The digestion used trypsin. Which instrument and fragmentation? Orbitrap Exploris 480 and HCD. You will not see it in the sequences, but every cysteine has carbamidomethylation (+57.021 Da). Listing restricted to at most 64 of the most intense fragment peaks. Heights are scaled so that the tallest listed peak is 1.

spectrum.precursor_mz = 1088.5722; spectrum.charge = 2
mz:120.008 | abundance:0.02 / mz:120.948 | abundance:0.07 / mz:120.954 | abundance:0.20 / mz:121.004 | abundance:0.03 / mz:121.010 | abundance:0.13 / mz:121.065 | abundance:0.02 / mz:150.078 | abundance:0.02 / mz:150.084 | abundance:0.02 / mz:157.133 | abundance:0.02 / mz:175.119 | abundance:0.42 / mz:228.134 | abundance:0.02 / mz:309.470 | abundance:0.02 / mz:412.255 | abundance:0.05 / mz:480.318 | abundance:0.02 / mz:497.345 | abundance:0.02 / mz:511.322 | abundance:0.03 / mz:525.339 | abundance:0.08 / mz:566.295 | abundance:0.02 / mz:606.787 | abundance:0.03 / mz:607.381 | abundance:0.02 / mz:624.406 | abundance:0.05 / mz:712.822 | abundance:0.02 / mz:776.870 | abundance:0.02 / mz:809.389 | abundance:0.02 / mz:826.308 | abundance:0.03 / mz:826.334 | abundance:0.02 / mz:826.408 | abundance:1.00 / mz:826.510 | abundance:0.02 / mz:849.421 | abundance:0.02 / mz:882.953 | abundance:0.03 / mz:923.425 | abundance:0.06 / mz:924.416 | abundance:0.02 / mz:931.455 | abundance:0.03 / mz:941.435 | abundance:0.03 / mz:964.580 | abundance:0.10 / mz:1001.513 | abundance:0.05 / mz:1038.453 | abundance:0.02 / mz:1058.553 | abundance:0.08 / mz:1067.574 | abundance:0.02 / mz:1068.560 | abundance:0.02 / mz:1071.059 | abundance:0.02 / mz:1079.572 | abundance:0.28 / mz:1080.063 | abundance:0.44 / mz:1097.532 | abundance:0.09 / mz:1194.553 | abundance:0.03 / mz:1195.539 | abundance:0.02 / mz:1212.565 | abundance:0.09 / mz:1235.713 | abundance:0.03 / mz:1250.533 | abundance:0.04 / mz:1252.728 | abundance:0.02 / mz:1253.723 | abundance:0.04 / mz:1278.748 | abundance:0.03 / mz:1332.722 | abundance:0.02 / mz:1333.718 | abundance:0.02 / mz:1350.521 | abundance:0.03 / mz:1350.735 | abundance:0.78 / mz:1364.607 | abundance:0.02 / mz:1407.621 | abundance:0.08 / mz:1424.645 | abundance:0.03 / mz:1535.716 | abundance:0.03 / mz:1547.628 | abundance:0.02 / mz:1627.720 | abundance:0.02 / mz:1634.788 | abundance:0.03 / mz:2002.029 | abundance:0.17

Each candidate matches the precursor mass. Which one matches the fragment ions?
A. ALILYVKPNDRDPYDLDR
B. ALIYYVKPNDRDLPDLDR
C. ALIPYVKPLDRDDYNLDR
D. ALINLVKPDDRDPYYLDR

D, sequence ALINLVKPDDRDPYYLDR. Looking at matched b and y ions, we get 3 for A, 4 for B, 3 for C and 19 for D.

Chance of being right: 99%
Peak labels:
  175.119 y1
  566.295 y4
  826.408 y6
  941.435 y7
  1097.532 y8
  1212.565 y9
  606.787 y9++
  1424.645 y11
  712.822 y11++
  776.870 y12++
  882.953 y14++
  412.255 b4
  525.339 b5
  624.406 b6
  964.580 b9
  1235.713 b11
  1350.735 b12
  2002.029 b17
  1001.513 b17++
  809.389 y6-NH3
  923.425 y7-H2O
  924.416 y7-NH3
  1194.553 y9-H2O
  1195.539 y9-NH3
  1407.621 y11-NH3
  1535.716 y12-NH3
  1634.788 y13-NH3
  931.455 y15-NH3++
  607.381 b6-NH3
  1332.722 b12-H2O
  1333.718 b12-NH3
  157.133 a2
  497.345 a5
  1079.572 prec-H2O++
  1080.063 prec-NH3++
  228.134 IN internal